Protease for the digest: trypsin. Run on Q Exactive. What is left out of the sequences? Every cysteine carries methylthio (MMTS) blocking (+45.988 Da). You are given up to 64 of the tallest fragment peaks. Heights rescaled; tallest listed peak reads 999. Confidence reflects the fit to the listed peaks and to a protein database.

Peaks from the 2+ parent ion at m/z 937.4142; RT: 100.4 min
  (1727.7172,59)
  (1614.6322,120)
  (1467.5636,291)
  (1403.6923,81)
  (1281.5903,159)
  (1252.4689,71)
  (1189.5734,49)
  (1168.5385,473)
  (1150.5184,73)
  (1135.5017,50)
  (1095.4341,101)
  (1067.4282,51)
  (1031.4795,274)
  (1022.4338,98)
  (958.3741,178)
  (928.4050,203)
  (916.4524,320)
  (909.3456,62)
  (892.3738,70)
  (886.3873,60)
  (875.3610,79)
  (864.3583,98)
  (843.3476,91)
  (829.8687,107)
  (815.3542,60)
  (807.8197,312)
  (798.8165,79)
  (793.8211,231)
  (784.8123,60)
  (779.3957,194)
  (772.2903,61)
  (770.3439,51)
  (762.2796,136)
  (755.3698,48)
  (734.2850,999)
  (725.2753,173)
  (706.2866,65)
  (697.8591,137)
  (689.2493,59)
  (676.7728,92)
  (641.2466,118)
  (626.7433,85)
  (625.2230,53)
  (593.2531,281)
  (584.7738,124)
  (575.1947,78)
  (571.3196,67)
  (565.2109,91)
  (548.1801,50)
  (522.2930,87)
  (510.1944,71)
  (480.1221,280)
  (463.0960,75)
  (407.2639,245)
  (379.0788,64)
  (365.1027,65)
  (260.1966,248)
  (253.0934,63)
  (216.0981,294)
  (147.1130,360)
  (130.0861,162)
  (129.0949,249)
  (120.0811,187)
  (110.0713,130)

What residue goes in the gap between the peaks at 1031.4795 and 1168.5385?
They sit 137.0590 apart, and that matches histidine (H) (residue mass 137.0589).

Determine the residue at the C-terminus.
Residue: lysine (K).

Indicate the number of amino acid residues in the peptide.
Residue count: 16.

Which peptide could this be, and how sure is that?
TNCDLLHDHGEADFLK, 0.99

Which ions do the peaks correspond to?
b13++: 734.2850
y10+: 1168.5385
y1+: 147.1130
y8+: 916.4524
b14++: 807.8197
b2+: 216.0981
b13+: 1467.5636
b4+: 480.1221
y9+: 1031.4795
y2+: 260.1966
y3+: 407.2639
p-H2O++: 928.4050
y7+: 779.3957
imm. F: 120.0811
b8+: 958.3741
b13-H2O++: 725.2753
y1-NH3+: 130.0861
y12++: 697.8591
imm. H: 110.0713
y10++: 584.7738
b14+: 1614.6322
b11++: 641.2466
y14++: 829.8687
b9+: 1095.4341
b15++: 864.3583
b12++: 676.7728
b7+: 843.3476
y4+: 522.2930
b14-H2O++: 798.8165
b5-H2O+: 575.1947
b4-NH3+: 463.0960
y10-H2O+: 1150.5184
b6+: 706.2866
HD internal: 253.0934
a7+: 815.3542
b15+: 1727.7172
y13++: 755.3698